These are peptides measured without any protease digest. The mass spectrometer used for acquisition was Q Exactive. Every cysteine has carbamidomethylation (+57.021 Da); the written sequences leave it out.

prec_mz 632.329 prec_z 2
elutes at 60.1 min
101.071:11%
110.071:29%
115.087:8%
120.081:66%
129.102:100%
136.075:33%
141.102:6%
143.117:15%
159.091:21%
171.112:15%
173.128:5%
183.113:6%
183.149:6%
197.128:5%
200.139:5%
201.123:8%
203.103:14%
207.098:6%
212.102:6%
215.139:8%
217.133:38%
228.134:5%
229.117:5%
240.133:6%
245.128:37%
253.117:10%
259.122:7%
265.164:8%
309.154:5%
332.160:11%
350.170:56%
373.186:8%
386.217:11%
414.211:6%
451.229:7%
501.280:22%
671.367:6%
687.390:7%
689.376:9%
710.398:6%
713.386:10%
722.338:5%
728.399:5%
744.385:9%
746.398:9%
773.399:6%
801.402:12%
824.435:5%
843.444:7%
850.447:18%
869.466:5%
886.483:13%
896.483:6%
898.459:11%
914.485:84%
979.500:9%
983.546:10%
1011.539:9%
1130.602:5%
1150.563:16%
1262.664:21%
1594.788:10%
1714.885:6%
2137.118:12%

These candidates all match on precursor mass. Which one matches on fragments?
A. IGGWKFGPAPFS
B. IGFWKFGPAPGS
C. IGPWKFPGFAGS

Option A. Looking at matched b and y ions, we get 12 for A, 2 for B and 2 for C.

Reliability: almost certain
Annotated peaks: 253.117 y2 | 350.170 y3 | 850.447 y8 | 1150.563 y11 | 171.112 b2 | 228.134 b3 | 414.211 b4 | 689.376 b6 | 746.398 b7 | 843.444 b8 | 914.485 b9 | 1011.539 b10 | 332.160 y3-H2O | 671.367 b6-H2O | 896.483 b9-H2O | 143.117 a2 | 200.139 a3 | 386.217 a4 | 983.546 a10 | 217.133 int PF-CO | 245.128 int PF | 373.186 int FGPA | 120.081 Imm-F | 159.091 Imm-W